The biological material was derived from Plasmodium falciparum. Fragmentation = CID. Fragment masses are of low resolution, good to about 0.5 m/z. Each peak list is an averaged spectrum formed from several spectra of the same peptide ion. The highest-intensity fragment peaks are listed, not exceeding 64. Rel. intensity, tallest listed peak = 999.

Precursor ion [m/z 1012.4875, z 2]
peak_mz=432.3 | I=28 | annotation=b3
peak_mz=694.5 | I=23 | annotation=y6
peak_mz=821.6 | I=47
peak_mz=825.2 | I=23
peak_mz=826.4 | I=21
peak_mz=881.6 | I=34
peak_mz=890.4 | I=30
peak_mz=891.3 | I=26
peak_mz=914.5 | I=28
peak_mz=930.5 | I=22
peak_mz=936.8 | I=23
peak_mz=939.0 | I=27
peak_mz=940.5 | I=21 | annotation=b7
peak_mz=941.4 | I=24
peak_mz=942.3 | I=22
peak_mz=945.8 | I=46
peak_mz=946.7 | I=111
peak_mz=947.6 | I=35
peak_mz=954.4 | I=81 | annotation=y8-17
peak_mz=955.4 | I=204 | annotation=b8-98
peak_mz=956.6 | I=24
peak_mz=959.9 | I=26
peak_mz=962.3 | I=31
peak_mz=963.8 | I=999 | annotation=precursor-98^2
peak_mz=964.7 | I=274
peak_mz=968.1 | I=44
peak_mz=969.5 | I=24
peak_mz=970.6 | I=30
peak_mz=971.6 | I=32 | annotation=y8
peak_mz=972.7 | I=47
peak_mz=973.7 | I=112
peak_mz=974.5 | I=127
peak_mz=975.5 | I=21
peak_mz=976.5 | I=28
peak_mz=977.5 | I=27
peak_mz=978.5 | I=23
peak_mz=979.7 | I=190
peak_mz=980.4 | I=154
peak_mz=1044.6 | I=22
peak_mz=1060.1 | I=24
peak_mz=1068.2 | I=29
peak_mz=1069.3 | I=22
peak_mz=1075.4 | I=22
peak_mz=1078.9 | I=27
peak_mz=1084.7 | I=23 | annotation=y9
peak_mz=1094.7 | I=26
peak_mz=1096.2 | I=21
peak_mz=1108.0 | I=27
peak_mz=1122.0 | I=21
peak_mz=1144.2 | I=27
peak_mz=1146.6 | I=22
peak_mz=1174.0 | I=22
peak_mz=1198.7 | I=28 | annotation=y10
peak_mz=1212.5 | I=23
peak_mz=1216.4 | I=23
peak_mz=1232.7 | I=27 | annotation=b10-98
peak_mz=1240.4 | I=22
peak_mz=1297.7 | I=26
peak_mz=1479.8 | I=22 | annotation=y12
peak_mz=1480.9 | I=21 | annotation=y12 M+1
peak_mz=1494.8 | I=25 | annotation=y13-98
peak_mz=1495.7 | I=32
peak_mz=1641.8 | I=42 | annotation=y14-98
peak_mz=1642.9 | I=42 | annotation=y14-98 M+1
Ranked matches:
1. FHFLS[Phospho]NNINYYGTLIK, 0.99
Cleavages seen: 6 of 15
Order not shown by the fragments: F1-F3, S5-N6, N9-Y10, Y11-K16